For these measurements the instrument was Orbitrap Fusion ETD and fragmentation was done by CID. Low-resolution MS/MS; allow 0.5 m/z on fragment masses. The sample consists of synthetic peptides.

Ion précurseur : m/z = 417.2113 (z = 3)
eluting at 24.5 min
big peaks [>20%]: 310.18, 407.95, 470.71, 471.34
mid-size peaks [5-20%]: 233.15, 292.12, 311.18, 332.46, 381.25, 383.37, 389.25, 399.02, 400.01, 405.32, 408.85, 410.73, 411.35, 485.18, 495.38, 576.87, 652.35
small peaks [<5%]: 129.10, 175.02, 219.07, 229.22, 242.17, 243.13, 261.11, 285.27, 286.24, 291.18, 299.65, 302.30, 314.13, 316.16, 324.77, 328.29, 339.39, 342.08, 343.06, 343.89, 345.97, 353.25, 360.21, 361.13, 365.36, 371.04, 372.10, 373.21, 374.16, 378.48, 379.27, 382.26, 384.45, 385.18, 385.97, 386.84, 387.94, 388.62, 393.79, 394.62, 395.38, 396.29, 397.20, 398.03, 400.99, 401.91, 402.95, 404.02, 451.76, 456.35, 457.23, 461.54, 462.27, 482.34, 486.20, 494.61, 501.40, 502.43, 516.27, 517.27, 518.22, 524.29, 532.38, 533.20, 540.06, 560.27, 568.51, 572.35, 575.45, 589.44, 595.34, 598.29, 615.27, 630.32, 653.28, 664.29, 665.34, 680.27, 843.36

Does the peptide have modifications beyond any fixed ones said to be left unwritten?
No modification to report.

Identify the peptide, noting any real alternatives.
1. PYSHLGGIDYK (confident)

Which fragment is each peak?
a2: 233.15
b2: 261.11
y2: 310.18
b9++: 470.71
b4: 485.18
b4 iso1: 486.20
y10++: 576.87
b5: 598.29
y6: 652.35
y6 iso1: 653.28

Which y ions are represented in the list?
y2, y6 and y10.

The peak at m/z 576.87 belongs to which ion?
m/z 576.87: y10++, the last 10 residues (YSHLGGIDYK), charge 2+.